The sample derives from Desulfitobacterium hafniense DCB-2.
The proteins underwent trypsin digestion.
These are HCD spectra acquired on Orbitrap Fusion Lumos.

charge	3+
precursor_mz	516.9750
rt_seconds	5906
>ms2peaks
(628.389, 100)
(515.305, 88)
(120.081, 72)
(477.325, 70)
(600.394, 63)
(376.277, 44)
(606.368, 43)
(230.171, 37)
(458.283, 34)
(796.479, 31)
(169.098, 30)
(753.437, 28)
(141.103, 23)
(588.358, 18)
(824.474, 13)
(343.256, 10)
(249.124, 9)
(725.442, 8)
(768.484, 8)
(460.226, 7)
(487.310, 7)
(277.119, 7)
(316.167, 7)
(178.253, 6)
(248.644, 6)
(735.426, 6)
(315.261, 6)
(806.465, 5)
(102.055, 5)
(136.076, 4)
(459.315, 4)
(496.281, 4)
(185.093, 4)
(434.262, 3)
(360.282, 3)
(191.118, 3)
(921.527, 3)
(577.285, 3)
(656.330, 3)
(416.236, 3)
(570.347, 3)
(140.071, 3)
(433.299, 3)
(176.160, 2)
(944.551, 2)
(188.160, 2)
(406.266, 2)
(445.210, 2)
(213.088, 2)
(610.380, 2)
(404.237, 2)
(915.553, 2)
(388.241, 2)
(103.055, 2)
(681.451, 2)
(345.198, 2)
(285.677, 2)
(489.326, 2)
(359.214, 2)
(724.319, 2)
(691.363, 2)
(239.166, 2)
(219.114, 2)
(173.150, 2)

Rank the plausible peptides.
[+229.1629]-LDGIPAFETK[+229.1629] - 99%

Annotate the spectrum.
{"y1": 376.277, "y2": 477.325, "y2^2+": 239.166, "y3": 606.368, "y4": 753.437, "y5": 824.474, "y6": 921.527, "b1": 343.256, "b2": 458.283, "b3": 515.305, "b4": 628.389, "b5": 725.442, "b6": 796.479, "y2-H2O": 459.315, "y3-H2O": 588.358, "y4-H2O": 735.426, "y5-H2O": 806.465, "b4-H2O": 610.380, "a1": 315.261, "a3": 487.310, "a4": 600.394, "a6": 768.484, "int. PA-CO": 141.103, "int. PA": 169.098, "int. AF-CO": 191.118, "int. AF": 219.114, "int. FE-CO": 249.124, "int. FE": 277.119, "int. PAF": 316.167, "int. PAFE": 445.210, "imm. E": 102.055, "imm. F": 120.081, "intact tag": 230.171}

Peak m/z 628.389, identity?
At m/z 628.389 the ion is b4, which denotes the first 4 residues (LDGI), charge 1+.

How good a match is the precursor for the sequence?
Taking 516.9728 as the calculated m/z, the error equals +4.3 ppm.

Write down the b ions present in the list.
b1, b2, b3, b4, b5 and b6.